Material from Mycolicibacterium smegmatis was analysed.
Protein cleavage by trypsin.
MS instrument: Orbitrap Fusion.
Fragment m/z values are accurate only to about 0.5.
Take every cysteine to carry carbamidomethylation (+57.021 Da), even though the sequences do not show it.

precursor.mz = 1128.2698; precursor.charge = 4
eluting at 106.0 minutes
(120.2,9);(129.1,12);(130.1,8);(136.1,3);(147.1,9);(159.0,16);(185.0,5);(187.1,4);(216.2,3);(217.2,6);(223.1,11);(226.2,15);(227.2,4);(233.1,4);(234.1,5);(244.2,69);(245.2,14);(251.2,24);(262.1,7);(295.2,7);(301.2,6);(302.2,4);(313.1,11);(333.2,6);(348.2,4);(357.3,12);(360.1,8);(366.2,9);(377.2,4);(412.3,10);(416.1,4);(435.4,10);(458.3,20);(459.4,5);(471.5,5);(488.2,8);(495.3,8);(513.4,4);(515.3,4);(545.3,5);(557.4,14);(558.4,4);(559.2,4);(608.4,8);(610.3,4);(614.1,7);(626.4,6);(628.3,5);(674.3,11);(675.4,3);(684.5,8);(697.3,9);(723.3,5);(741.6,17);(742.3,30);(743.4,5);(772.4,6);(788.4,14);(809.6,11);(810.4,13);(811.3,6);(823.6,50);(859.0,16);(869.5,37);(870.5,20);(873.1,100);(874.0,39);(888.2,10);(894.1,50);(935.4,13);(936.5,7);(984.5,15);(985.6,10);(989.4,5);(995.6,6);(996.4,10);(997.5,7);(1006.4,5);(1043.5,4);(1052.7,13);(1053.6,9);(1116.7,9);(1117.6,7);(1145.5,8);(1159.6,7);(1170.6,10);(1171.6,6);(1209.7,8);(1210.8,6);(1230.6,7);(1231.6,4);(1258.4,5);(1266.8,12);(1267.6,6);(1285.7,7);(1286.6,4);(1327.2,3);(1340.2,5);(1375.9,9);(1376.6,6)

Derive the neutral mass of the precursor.
(m/z − 1.00728) × 4 = 4509.050 Da.

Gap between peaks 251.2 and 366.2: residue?
The distance between the peaks is 115.0, which fits the residue mass of aspartate (D), 115.0.

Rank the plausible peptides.
HLDSEDLWYAHDYVPFDQGENFAFLGGTDWDPSQVTLPK (98%)

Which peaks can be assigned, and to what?
mz,ion
147.1,y1
244.2,y2
357.3,y3
458.3,y4
557.4,y5
772.4,y7
869.5,y8
435.4,y8^2
984.5,y9
1170.6,y10
1285.7,y11
251.2,b2
366.2,b3
697.3,b6
810.4,b7
996.4,b8
1159.6,b9
1230.6,b10
823.6,b13^2
873.1,b14^2
1052.7,b17^2
1116.7,b18^2
1209.7,b20^2
1266.8,b21^2
1340.2,b22^2
894.1,b22^3
1375.9,b23^2
129.1,y1-18
226.2,y2-18
233.1,b2-18
348.2,b3-18
223.1,a2
120.2,Imm-F
136.1,Imm-Y
159.0,Imm-W
459.4,y4 13C
558.4,y5 13C
811.3,b7 13C
870.5,y8 13C
985.6,y9 13C
997.5,b8 13C
1171.6,y10 13C
1231.6,b10 13C
1286.6,y11 13C

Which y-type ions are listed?
y1, y2, y3, y4, y5, y7, y8, y9, y10 and y11.

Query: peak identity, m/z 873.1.
The peak at m/z 873.1 belongs to b14^2, i.e. the first 14 residues (HLDSEDLWYAHDYV), charge 2+.

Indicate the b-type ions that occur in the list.
b2, b3, b6, b7, b8, b9, b10, b13, b14, b17, b18, b20, b21, b22 and b23.